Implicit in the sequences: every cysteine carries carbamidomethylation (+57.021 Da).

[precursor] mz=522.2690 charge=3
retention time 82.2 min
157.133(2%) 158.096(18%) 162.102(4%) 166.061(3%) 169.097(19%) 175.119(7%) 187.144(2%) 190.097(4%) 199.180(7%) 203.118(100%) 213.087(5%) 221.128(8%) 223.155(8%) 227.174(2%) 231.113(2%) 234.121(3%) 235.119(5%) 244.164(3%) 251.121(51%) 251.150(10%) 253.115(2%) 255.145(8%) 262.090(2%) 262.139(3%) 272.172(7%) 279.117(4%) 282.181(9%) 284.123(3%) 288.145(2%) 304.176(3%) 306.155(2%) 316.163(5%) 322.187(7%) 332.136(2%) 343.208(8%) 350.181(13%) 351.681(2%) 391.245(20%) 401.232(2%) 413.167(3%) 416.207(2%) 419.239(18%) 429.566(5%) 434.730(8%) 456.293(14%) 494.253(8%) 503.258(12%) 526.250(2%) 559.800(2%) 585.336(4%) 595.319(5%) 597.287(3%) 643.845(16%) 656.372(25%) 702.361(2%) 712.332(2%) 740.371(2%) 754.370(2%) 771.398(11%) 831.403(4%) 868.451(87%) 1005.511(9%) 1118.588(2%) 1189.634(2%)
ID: FMPALHPDAELAPR - 99%
PTMs: none
Theoretical neutral mass: 1563.7868 Da
Intensity explained: 63%
Backbone bonds with an ion: 12 of 13
Species: Ruegeria pomeroyi
Observed mass: 1563.785 Da
Stretches of unproven order: F1-M2
Explained peaks:
157.133(2%)(n/a) 158.096(18%)(n/a) 162.102(4%)(n/a) 166.061(3%)(n/a) 169.097(19%)(internal-PA) 175.119(7%)(y1) 187.144(2%)(n/a) 190.097(4%)(n/a) 199.180(7%)(n/a) 203.118(100%)(n/a) 213.087(5%)(internal-PD) 221.128(8%)(n/a) 223.155(8%)(internal-LH-CO) 227.174(2%)(n/a) 231.113(2%)(n/a) 234.121(3%)(n/a) 235.119(5%)(internal-HP) 244.164(3%)(n/a) 251.121(51%)(a2) 251.150(10%)(internal-LH) 253.115(2%)(n/a) 255.145(8%)(y2-NH3) 262.090(2%)(n/a) 262.139(3%)(n/a) 272.172(7%)(y2) 279.117(4%)(b2) 282.181(9%)(internal-PAL) 284.123(3%)(internal-PDA) 288.145(2%)(n/a) 304.176(3%)(n/a) 306.155(2%)(n/a) 316.163(5%)(n/a) 322.187(7%)(internal-ALH) 332.136(2%)(n/a) 343.208(8%)(y3) 350.181(13%)(n/a) 351.681(2%)(n/a) 391.245(20%)(n/a) 401.232(2%)(n/a) 413.167(3%)(internal-PDAE) 416.207(2%)(n/a) 419.239(18%)(internal-PALH) 429.566(5%)(y12+++) 434.730(8%)(y8++) 456.293(14%)(y4) 494.253(8%)(y9-H2O++) 503.258(12%)(y9++) 526.250(2%)(internal-PDAEL) 559.800(2%)(y10++) 585.336(4%)(y5) 595.319(5%)(y11++) 597.287(3%)(internal-PDAELA) 643.845(16%)(y12++) 656.372(25%)(y6) 702.361(2%)(n/a) 712.332(2%)(n/a) 740.371(2%)(n/a) 754.370(2%)(y7-NH3) 771.398(11%)(y7) 831.403(4%)(n/a) 868.451(87%)(y8) 1005.511(9%)(y9) 1118.588(2%)(y10) 1189.634(2%)(y11)

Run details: The study's record names Alteromonas macleodii and Ruegeria pomeroyi DSS-3. Sample details: strain: DSS-3; material: cells; medium: acetate. Digestion enzyme: trypsin. The instrument in this experiment was Orbitrap Fusion.